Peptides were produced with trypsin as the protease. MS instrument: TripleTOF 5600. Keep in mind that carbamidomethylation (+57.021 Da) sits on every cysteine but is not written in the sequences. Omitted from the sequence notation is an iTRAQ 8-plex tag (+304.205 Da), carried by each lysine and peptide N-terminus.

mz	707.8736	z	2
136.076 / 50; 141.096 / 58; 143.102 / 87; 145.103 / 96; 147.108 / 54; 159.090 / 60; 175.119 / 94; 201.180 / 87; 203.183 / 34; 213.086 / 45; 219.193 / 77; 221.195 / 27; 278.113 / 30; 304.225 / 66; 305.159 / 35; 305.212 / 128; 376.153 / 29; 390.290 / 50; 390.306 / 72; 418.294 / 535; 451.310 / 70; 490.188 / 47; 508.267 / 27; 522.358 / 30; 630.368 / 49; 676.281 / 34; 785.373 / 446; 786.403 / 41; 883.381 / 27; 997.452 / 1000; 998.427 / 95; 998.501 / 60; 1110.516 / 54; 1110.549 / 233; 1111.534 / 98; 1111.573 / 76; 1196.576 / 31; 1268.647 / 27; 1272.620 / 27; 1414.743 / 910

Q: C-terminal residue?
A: The residue is arginine (R).

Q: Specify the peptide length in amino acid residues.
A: 8 residues in total.

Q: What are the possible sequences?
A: LPDYNWFR
How sure: confident

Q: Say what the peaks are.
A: 136.076 Imm-Y, 159.090 Imm-W, 175.119 y1, 213.086 internal PD, 278.113 internal YN, 305.159 y2-NH3, 305.212 intact tag, 376.153 internal PDY, 390.306 a1, 418.294 b1, 508.267 y3, 785.373 y5, 883.381 y6-NH3, 997.452 y7, 1414.743 precursor

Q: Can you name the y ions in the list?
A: y1, y3, y5 and y7.

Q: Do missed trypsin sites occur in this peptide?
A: None present.

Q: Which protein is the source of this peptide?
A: mitochondrial processing peptidase (Ahy_A07g036377, A0A445CG04), residues 515 to 522; the same sequence is also encoded elsewhere (other genes: 1).